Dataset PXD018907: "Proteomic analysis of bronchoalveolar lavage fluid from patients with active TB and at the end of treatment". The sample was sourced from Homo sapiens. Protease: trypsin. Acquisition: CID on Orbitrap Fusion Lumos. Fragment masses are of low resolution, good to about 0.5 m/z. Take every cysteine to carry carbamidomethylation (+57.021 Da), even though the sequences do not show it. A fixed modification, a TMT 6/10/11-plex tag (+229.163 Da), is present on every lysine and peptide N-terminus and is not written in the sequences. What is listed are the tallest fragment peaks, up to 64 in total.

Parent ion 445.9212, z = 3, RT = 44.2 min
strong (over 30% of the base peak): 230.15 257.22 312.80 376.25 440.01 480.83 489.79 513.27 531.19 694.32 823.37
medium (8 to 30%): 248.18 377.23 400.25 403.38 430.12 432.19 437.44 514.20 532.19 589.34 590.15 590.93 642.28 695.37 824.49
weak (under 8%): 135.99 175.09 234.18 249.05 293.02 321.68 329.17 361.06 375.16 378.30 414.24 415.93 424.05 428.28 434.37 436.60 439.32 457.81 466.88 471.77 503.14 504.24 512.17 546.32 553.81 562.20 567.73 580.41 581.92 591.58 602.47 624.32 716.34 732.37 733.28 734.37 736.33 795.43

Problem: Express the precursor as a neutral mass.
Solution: The m/z less the proton mass (1.00728), all multiplied by 3, is 1334.742 Da.

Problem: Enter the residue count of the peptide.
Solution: Residues: 7.

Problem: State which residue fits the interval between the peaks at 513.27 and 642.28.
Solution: Here the gap is 129.01, a match for glutamate (E) with its residue mass of 129.04.

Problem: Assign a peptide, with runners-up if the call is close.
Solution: VAMYEHK
ID confidence: 0.99

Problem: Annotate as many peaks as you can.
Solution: 376.25 [y1] | 257.22 [y2(2+)] | 513.27 [y2] | 823.37 [b5] | 440.01 [precursor-H2O(3+)] | 480.83 [b6(2+)] | 531.19 [b3] | 694.32 [b4] | 312.80 [y5(3+)] | 824.49 [b5 isotope] | 403.38 [y4(2+) or b5-H2O(2+)] | 377.23 [y1 isotope] | 400.25 [b2] | 514.20 [y2 isotope] | 532.19 [b3 isotope] | 642.28 [y3] | 695.37 [b4 isotope] | 504.24 [y6(2+)] | 321.68 [y3(2+)] | 135.99 [Imm-Y] | 624.32 [y3-H2O] | 329.17 [b1]

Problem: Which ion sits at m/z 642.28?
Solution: m/z 642.28 corresponds to y3, i.e. the last 3 residues (EHK), charge 1+.

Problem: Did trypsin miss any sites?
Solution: None.

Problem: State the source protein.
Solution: Glucose-6-phosphate isomerase (GPI, P06744), residues 491 to 497.

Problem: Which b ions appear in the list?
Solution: b1, b2, b3, b4, b5 and b6.